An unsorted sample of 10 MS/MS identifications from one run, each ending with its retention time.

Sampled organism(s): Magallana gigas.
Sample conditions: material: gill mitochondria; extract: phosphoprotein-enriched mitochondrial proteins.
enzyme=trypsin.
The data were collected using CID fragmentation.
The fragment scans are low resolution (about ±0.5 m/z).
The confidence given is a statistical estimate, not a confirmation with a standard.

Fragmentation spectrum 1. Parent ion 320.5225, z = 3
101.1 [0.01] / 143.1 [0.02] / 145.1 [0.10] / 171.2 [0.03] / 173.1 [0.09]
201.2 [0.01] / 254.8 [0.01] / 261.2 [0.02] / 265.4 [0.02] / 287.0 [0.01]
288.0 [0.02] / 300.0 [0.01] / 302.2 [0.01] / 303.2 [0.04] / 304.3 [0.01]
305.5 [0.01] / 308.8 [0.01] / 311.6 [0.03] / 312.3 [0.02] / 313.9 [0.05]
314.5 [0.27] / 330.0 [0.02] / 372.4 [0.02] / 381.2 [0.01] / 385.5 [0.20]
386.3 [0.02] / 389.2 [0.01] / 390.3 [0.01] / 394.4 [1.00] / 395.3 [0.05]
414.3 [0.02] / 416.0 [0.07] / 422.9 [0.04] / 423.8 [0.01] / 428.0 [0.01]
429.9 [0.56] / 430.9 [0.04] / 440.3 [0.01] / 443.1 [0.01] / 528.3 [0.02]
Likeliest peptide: TAEEILKR
Conf.: 0.85
Peak assignments: [(145.1, "a2"), (173.1, "b2"), (265.4, "y4(2+)"), (303.2, "y2"), (314.5, "precursor-H2O(3+)"), (385.5, "y6-H2O(2+) or y6-NH3(2+)"), (394.4, "y6(2+)"), (416.0, "y3"), (429.9, "y7(2+)")]
Retention time: 29.5 min

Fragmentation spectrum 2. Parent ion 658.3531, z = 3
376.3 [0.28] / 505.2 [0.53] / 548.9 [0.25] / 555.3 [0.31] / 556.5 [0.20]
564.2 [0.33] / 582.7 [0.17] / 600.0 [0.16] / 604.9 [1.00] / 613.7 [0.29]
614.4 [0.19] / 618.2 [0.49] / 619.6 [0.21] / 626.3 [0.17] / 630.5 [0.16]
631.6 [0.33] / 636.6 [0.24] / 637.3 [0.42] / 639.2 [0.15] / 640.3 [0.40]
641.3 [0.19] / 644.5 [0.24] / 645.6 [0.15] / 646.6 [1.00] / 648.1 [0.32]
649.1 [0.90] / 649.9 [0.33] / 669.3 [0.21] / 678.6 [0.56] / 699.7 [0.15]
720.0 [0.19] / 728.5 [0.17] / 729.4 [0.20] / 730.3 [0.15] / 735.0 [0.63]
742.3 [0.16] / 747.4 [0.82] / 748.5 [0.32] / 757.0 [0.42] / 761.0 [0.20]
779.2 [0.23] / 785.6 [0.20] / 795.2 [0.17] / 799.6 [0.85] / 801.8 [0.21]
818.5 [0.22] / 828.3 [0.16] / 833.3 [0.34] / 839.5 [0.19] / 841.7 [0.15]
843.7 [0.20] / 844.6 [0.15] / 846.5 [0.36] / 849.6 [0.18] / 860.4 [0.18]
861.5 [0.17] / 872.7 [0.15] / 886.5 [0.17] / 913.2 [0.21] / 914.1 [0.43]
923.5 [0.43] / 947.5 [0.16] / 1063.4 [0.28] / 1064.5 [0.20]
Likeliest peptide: KLQAEVEDLTVELETQK
Conf.: 0.99
Peak assignments: [(376.3, "y3"), (505.2, "y4"), (564.2, "b10(2+)"), (618.2, "y5"), (669.3, "b6 or b12-H2O(2+)"), (678.6, "b12(2+)"), (729.4, "y6-H2O"), (735.0, "b13(2+)"), (747.4, "y6"), (748.5, "y6+i"), (799.6, "b14(2+)"), (846.5, "y7"), (914.1, "b16(2+)"), (947.5, "y8")]
Retention time: 101.6 min

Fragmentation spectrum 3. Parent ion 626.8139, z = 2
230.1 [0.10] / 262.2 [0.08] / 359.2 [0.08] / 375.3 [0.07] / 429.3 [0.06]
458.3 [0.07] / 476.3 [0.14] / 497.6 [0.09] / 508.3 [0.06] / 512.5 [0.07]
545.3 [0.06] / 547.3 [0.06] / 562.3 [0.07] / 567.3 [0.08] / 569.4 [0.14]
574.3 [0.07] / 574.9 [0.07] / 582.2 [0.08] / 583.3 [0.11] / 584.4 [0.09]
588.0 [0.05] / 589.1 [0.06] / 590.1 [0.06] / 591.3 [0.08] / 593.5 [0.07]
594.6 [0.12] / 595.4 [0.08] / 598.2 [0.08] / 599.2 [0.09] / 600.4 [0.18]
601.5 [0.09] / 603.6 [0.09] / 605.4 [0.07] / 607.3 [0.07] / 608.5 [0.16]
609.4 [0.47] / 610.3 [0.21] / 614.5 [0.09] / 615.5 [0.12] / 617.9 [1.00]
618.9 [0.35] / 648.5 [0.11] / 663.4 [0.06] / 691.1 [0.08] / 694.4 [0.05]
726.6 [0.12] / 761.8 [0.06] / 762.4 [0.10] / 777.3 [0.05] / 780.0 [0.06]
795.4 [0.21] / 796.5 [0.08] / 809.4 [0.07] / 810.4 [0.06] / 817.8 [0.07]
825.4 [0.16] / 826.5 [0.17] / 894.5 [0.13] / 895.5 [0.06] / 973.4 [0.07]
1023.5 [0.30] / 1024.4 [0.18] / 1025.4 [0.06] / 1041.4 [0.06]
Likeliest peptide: TQEVM(+15.99)TATISR
Conf.: 0.99
Peak assignments: [(230.1, "b2"), (262.2, "y2"), (359.2, "b3"), (375.3, "y3"), (476.3, "y4"), (512.5, "y9(2+)"), (547.3, "y5"), (617.9, "precursor-H2O(2+)"), (648.5, "y6"), (777.3, "b7"), (795.4, "y7"), (796.5, "y7+i"), (894.5, "y8"), (895.5, "y8+i"), (973.4, "b9-H2O"), (1023.5, "y9"), (1024.4, "y9+i")]
Retention time: 29.4 min

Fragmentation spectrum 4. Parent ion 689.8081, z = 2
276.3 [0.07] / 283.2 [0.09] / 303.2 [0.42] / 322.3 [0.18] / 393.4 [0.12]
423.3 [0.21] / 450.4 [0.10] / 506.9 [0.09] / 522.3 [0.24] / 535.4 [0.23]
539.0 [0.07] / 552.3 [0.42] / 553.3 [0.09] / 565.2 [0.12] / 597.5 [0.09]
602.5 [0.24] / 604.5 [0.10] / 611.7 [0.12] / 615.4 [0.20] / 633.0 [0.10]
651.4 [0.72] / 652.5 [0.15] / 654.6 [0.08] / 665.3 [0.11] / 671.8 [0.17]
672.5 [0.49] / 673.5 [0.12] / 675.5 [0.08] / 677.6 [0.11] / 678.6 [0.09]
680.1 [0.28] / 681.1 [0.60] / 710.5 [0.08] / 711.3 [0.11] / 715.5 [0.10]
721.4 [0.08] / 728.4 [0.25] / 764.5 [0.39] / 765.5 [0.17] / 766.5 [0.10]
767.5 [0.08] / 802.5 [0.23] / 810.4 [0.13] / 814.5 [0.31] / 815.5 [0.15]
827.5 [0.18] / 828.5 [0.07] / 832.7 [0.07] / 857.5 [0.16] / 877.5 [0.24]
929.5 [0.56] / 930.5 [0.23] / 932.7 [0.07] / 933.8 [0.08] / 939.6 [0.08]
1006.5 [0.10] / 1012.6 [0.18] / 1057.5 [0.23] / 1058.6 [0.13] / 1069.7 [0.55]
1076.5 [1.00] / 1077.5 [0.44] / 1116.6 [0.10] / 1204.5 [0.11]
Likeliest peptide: NGMFDYVEFTR
Conf.: 0.99
Peak assignments: [(276.3, "y2"), (303.2, "b3"), (423.3, "y3"), (450.4, "b4"), (535.4, "y4-NH3"), (539.0, "y8(2+)"), (552.3, "y4"), (553.3, "y4+i"), (565.2, "b5"), (604.5, "y9(2+)"), (633.0, "y10(2+)"), (651.4, "y5"), (652.5, "y5+i"), (681.1, "precursor-H2O(2+)"), (710.5, "b6-H2O"), (711.3, "b6-NH3"), (728.4, "b6"), (810.4, "b7-NH3"), (814.5, "y6"), (815.5, "y6+i"), (827.5, "b7"), (828.5, "b7+i"), (929.5, "y7"), (930.5, "y7+i"), (939.6, "b8-NH3"), (1076.5, "y8"), (1077.5, "y8+i"), (1204.5, "b10")]
Retention time: 122.3 min

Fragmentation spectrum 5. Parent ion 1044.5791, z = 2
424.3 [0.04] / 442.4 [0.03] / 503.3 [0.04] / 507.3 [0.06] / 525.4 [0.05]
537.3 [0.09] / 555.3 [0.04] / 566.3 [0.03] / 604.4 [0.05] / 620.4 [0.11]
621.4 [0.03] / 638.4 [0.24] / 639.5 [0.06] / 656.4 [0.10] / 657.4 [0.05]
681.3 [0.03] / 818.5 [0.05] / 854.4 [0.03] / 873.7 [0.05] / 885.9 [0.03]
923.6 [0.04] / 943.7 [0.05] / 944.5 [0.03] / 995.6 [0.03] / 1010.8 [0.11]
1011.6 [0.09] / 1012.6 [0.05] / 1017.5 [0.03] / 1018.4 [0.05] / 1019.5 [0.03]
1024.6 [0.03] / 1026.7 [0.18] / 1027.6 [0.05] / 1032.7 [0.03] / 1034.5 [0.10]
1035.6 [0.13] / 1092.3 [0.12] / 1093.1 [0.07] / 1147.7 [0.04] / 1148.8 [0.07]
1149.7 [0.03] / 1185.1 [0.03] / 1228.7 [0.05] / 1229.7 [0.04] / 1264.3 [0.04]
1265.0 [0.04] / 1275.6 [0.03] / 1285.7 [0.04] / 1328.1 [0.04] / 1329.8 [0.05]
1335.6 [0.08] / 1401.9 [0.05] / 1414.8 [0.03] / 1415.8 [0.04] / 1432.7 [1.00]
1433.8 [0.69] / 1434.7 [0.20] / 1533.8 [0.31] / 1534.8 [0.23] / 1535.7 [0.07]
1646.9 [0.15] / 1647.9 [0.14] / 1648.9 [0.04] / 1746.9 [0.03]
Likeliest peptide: ALGTVLTPSTLSETLTEINK
Conf.: 0.99
Peak assignments: [(424.3, "b5-H2O"), (442.4, "b5"), (503.3, "y4"), (537.3, "b6-H2O"), (555.3, "b6"), (604.4, "y5"), (638.4, "b7-H2O"), (639.5, "b7-H2O+i"), (656.4, "b7"), (657.4, "b7+i"), (818.5, "y7"), (923.6, "b10-H2O"), (1017.5, "y9-NH3"), (1034.5, "y9"), (1035.6, "precursor-H2O(2+)"), (1147.7, "y10"), (1335.6, "y12"), (1414.8, "y13-H2O"), (1415.8, "y13-NH3"), (1432.7, "y13"), (1433.8, "y13+i"), (1533.8, "y14"), (1534.8, "y14+i"), (1646.9, "y15"), (1647.9, "y15+i")]
Retention time: 133.9 min

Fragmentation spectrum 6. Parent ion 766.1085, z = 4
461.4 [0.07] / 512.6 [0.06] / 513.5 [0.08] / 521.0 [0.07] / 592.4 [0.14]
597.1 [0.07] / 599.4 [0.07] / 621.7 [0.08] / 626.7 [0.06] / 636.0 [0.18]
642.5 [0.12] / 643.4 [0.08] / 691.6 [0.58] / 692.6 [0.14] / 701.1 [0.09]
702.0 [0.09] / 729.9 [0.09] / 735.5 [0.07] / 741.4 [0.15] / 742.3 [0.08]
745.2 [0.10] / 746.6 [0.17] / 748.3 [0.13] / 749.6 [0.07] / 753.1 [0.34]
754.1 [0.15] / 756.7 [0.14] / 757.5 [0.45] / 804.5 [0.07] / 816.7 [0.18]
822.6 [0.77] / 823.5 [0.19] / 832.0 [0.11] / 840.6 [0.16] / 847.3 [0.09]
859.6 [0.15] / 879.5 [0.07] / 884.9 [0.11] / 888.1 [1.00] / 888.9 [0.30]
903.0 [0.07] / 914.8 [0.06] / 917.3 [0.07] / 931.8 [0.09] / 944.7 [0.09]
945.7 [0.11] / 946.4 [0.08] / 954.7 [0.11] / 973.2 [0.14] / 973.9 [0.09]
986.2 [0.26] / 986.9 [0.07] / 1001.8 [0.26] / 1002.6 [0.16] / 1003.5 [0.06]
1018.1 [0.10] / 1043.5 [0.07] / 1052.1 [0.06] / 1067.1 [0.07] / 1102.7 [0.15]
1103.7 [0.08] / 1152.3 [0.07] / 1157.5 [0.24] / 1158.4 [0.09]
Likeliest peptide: QPMEEDKTTGGIMDFPEDEAVVHLSASK
Conf.: 0.99
Peak assignments: [(521.0, "y10(2+)"), (642.5, "y6"), (691.6, "y13(2+)"), (702.0, "y20(3+)"), (741.4, "y7"), (742.3, "y7+i"), (816.7, "y23(3+)"), (822.6, "y15(2+)"), (832.0, "b15-H2O(2+)"), (840.6, "y8"), (888.1, "y16(2+)"), (944.7, "y17(2+)"), (973.2, "y18(2+)"), (1001.8, "y19(2+)"), (1052.1, "y20(2+)"), (1067.1, "b19-H2O(2+)"), (1102.7, "y21(2+) or b20-H2O(2+)")]
Retention time: 109.4 min

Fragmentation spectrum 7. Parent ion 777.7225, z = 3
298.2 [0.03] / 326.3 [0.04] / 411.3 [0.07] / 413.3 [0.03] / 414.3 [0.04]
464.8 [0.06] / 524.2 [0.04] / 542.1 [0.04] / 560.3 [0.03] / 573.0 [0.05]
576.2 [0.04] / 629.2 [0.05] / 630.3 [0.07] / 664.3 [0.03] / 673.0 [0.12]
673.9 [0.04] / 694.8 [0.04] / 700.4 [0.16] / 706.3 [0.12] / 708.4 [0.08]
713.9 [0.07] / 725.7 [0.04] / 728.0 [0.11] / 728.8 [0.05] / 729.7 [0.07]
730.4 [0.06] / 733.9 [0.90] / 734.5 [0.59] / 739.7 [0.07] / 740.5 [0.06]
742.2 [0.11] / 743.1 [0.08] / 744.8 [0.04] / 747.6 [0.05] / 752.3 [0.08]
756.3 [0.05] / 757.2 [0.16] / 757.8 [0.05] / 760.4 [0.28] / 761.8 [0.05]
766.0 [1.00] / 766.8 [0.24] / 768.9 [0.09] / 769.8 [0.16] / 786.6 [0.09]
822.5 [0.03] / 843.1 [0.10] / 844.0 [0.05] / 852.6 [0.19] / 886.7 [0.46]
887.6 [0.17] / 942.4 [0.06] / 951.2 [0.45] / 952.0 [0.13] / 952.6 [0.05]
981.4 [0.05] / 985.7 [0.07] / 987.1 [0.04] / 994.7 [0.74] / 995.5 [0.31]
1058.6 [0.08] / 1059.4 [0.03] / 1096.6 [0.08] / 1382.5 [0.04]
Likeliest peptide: GGTQSESLNLSLTDGNGRPTQAK
Conf.: 0.99
Peak assignments: [(464.8, "y9(2+)"), (542.1, "b6-H2O"), (560.3, "b6"), (573.0, "y11(2+)"), (630.3, "b7-NH3"), (673.0, "y13(2+)"), (700.4, "y6"), (706.3, "y20(3+)"), (733.9, "y21-H2O(3+)"), (742.2, "b8-H2O"), (757.2, "y7"), (760.4, "b8"), (786.6, "y15(2+)"), (843.1, "y16(2+)"), (886.7, "y17(2+)"), (951.2, "y18(2+)"), (994.7, "y19(2+)"), (1058.6, "y20(2+)")]
Retention time: 61.8 min

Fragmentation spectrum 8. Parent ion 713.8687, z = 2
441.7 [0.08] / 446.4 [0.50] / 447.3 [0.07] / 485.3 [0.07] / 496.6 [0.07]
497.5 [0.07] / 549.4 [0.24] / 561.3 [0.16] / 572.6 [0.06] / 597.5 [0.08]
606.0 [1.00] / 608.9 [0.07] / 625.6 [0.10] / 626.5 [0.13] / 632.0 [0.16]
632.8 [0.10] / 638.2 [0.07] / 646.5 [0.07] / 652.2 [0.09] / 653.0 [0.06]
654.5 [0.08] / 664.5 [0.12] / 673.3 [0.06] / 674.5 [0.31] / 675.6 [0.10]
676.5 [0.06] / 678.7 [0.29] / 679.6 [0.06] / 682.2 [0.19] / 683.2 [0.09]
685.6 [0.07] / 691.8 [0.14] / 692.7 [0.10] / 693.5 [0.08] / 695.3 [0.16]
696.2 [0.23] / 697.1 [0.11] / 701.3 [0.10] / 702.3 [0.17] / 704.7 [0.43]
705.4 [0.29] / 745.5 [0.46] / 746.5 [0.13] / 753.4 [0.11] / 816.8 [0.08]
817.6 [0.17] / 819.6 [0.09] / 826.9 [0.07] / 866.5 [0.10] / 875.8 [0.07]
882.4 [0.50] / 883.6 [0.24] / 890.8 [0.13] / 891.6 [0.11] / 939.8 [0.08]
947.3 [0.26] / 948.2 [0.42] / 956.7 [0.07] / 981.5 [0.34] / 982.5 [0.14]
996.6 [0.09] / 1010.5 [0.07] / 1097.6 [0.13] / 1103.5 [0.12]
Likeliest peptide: TDISQHALDALSR
Conf.: 0.99
Peak assignments: [(441.7, "y8(2+)"), (446.4, "y4"), (447.3, "y4+i"), (549.4, "y10(2+)"), (561.3, "y5"), (606.0, "y11(2+)"), (674.5, "y6"), (675.6, "y6+i"), (682.2, "b6"), (683.2, "b6+i"), (704.7, "precursor-H2O(2+)"), (745.5, "y7"), (746.5, "y7+i"), (753.4, "b7"), (866.5, "b8"), (882.4, "y8"), (883.6, "y8+i"), (981.5, "b9"), (982.5, "b9+i"), (1010.5, "y9"), (1097.6, "y10")]
Retention time: 77.7 min

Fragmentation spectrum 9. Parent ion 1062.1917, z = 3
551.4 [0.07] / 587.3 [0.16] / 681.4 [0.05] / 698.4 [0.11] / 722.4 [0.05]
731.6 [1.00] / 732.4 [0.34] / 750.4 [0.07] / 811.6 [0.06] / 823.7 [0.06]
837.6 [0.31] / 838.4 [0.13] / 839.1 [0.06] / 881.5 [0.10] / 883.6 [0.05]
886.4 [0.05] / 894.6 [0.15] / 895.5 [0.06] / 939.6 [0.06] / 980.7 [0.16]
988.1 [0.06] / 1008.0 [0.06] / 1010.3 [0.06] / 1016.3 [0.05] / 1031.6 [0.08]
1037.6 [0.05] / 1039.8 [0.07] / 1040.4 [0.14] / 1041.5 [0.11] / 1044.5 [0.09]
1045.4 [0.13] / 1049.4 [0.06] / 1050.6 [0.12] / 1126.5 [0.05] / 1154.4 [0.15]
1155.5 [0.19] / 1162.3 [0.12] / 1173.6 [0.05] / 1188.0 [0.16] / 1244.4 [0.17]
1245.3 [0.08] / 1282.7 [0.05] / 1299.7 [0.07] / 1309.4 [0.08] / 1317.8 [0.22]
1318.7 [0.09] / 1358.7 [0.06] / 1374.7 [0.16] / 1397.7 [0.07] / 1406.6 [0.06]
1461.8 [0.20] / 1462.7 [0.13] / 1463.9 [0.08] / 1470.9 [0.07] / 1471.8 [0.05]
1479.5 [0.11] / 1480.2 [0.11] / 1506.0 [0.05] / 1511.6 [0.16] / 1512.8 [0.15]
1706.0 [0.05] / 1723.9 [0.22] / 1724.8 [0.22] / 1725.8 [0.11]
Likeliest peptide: NIPLIFLQNTQDNPDPPLSGEMYGNQLR
Conf.: 0.99
Peak assignments: [(551.4, "b5"), (587.3, "y5"), (681.4, "b6-NH3"), (698.4, "b6"), (731.6, "y13(2+)"), (750.4, "y6"), (811.6, "b7"), (837.6, "y15(2+)"), (881.5, "y7"), (894.6, "y16(2+)"), (939.6, "b8"), (1010.3, "y8"), (1049.4, "y9-H2O"), (1050.6, "b19-H2O(2+) or y9-NH3"), (1154.4, "y10"), (1188.0, "y21(2+)"), (1244.4, "y22(2+)"), (1282.7, "b11"), (1299.7, "b23(2+)"), (1317.8, "y23(2+)"), (1397.7, "b12"), (1461.8, "y13"), (1462.7, "y13+i"), (1479.5, "y26(2+)"), (1511.6, "b13"), (1512.8, "b13+i"), (1723.9, "b15"), (1724.8, "b15+i")]
Retention time: 146.2 min

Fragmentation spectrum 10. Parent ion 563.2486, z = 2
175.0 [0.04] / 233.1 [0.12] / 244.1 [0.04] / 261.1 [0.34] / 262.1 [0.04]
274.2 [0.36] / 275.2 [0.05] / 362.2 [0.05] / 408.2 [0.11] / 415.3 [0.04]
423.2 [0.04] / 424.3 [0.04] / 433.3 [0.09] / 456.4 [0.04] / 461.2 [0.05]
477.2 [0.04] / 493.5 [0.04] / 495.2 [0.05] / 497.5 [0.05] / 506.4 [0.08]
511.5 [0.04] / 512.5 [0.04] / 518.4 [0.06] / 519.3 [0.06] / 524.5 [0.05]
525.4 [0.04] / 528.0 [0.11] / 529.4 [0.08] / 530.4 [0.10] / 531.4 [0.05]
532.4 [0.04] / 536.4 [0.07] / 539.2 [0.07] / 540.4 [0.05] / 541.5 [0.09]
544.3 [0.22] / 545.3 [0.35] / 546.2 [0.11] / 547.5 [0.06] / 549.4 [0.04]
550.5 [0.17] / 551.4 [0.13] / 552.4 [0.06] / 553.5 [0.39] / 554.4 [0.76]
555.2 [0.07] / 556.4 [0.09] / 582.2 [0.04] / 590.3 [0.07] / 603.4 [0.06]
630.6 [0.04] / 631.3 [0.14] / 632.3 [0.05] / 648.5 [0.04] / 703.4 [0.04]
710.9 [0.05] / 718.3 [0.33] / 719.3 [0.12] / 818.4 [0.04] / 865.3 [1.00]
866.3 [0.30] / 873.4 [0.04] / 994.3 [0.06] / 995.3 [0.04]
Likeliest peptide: MEFSSENGPK
Conf.: 0.99
Peak assignments: [(233.1, "a2"), (261.1, "b2"), (408.2, "b3"), (415.3, "y4"), (433.3, "y8(2+)"), (477.2, "b4-H2O"), (495.2, "b4"), (544.3, "y5"), (554.4, "precursor-H2O(2+)"), (582.2, "b5"), (631.3, "y6"), (632.3, "y6+i"), (718.3, "y7"), (719.3, "y7+i"), (865.3, "y8"), (866.3, "y8+i")]
Retention time: 39.1 min